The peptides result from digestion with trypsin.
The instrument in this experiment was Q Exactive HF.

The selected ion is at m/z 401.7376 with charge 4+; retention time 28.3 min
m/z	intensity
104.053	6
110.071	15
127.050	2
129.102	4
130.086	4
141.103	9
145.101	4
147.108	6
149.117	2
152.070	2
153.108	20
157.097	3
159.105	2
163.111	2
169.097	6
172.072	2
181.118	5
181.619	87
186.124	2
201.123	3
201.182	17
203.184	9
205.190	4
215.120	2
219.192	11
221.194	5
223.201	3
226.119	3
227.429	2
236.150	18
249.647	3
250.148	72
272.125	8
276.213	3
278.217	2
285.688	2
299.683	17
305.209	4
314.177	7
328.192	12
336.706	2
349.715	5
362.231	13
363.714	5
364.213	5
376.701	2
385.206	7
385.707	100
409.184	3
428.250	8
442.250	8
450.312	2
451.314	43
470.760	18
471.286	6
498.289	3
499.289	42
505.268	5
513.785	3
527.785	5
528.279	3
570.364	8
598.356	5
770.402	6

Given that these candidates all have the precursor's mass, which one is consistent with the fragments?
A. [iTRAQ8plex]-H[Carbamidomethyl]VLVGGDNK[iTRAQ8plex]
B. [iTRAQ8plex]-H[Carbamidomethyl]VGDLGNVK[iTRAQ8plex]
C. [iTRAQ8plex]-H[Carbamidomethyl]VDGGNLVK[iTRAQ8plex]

(B)
The counts of b and y ions that match are 5 for A, 11 for B and 8 for C.

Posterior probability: 90%
Assignments: 385.707 (b4^2+), 250.148 (b1^2+), 451.314 (y1), 499.289 (b1), 470.760 (b6^2+), 299.683 (b2^2+), 110.071 (H immonium), 328.192 (b3^2+), 272.125 (VGD internal), 442.250 (b5^2+), 570.364 (a2), 385.206 (VGDL internal), 770.402 (b4), 598.356 (b2), 527.785 (b7^2+), 305.209 (whole tag), 129.102 (VG-CO internal), 157.097 (VG internal), 376.701 (b4-H2O^2+), 172.072 (GN internal)